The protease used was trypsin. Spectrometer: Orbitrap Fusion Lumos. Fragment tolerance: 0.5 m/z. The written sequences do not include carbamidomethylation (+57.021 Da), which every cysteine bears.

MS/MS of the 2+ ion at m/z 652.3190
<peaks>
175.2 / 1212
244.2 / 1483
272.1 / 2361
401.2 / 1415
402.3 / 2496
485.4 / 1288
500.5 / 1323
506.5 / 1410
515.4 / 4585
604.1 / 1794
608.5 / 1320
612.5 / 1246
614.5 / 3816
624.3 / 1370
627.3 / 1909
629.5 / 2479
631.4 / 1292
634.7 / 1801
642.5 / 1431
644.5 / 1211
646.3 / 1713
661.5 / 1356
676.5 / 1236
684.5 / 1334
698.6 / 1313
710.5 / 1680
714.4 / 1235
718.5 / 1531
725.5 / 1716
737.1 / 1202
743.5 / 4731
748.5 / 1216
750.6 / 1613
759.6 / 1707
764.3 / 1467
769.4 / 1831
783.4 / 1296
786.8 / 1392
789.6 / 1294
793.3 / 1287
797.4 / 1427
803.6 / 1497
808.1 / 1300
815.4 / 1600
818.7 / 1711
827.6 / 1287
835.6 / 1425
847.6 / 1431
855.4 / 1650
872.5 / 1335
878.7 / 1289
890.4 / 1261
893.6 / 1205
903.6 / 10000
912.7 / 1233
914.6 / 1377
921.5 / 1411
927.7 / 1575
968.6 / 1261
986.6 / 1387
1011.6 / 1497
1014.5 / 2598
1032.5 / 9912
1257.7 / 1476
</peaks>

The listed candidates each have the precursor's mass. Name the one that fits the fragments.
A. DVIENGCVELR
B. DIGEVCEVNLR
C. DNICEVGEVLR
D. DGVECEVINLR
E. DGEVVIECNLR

The answer is DGVECEVINLR, option D. A count of matched b and y ions gives 3 for A, 3 for B, 2 for C, 10 for D and 5 for E.

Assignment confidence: 99%
Fragment annotation:
  175.2 y1
  244.2 a3
  272.1 b3
  401.2 b4
  402.3 y3
  515.4 y4
  614.5 y5
  725.5 y6-H2O
  743.5 y6
  903.6 y7
  1014.5 y8-H2O
  1032.5 y8